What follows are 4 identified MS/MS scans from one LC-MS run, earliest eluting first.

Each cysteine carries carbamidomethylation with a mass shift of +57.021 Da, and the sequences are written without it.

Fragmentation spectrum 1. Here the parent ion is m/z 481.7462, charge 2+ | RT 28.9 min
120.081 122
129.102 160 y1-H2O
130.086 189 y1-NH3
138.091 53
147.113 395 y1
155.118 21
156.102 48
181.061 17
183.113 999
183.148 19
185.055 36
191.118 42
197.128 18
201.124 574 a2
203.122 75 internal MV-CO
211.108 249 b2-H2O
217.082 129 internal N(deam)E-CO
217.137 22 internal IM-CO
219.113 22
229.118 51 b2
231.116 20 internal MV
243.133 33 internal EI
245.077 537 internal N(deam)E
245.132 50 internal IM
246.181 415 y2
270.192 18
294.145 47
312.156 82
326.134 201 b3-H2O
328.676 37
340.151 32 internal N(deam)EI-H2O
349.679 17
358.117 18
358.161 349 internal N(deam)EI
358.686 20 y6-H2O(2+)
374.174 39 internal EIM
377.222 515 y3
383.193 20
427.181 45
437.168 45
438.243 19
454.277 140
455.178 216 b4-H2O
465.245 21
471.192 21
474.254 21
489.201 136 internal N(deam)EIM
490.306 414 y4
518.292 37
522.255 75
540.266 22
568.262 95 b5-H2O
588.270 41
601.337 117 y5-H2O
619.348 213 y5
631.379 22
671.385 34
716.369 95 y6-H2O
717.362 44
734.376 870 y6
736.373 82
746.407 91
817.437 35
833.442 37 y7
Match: EVN(deam)EIMVK
Confidence: 0.99

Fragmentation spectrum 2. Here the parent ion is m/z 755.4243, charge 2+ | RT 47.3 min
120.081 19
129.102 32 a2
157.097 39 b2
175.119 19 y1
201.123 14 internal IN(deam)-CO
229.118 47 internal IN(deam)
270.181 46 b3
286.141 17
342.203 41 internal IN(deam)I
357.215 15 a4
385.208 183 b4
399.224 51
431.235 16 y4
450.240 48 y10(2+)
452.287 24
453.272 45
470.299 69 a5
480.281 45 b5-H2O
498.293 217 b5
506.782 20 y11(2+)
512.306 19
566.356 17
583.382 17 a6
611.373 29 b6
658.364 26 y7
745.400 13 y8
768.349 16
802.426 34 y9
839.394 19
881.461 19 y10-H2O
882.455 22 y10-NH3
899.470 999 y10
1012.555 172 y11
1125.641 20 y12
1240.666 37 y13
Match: GVIN(deam)IIPGSGGIAGQR
Confidence: 0.99

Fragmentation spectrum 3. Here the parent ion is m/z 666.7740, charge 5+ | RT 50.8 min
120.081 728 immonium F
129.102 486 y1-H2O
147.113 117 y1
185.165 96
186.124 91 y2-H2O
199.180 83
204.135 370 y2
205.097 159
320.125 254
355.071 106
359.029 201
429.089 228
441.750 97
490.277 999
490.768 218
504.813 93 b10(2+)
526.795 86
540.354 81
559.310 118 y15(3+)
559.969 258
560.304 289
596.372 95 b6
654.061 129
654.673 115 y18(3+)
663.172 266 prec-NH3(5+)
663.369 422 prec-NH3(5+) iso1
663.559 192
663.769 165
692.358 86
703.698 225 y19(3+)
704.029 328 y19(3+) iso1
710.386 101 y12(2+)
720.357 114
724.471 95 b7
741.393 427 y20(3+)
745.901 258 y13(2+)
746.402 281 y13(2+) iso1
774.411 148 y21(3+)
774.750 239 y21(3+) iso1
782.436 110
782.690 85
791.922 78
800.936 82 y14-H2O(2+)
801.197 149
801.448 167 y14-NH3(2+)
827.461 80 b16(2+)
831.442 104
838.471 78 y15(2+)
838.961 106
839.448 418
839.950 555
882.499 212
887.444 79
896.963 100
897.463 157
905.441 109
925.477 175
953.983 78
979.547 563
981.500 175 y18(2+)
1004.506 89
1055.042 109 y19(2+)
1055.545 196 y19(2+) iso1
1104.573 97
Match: KPGLVTKNGLVLFGNDGKALTVRNLQFEDGK via the M+1 peak
Confidence: 0.90

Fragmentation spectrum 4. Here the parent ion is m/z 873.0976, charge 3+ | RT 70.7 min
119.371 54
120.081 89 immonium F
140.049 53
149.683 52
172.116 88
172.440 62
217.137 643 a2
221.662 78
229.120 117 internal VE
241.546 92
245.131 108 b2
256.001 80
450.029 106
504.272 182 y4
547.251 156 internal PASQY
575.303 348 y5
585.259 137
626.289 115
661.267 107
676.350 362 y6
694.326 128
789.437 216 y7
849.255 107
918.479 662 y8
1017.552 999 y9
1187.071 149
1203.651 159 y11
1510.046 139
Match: MIPASQYFSTGETSVVELTAEEVK via the M+1 peak
Confidence: 0.90

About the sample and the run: Organism(s): Homo sapiens. Protein cleavage by trypsin. Peptide fragmentation: HCD.